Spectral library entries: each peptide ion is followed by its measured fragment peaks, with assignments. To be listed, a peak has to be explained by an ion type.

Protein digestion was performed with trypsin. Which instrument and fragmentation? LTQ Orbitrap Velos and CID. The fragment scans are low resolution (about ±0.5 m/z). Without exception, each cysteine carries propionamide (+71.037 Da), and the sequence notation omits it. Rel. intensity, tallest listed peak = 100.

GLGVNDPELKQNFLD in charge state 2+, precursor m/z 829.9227
556.35 (23) b(6)+
706.84 (50) b(13)++
763.62 (92) b(14)++
764.46 (36) y(6)+
765.59 (17) y(6)+ isotope
782.34 (17) b(8)+
877.45 (18) y(7)+ or b(9)-H2O+
895.49 (33) b(9)+
896.52 (10) b(9)+ isotope
1023.62 (15) b(10)+
1086.63 (15) y(9)-NH3+
1103.58 (100) y(9)+
1104.65 (36) y(9)+ isotope
1151.77 (14) b(11)+
1265.80 (20) b(12)+
1332.68 (28) y(11)+
1412.85 (13) b(13)+
Probability correct: 0.99